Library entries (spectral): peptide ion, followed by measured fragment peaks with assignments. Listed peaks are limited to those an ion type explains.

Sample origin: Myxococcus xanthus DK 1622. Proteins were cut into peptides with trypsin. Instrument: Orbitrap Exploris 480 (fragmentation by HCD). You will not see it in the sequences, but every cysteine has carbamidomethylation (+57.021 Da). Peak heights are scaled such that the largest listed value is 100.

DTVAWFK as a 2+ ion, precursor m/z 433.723
```
258.124, 23 int(AW);
276.172, 7 y2-H2O+;
294.182, 58 y2+;
298.140, 20 b3-H2O+;
306.159, 8 int(WF-CO);
316.153, 3 b3+;
325.687, 3 y5++;
334.155, 4 int(WF);
357.193, 18 int(VAW);
405.193, 3 int(AWF);
424.720, 7 precursor-H2O++;
463.232, 2 y3-NH3+;
480.261, 31 y3+;
504.261, 3 int(VAWF);
551.298, 100 y4+;
650.366, 87 y5+;
751.414, 2 y6+
```
Est. probability: 99%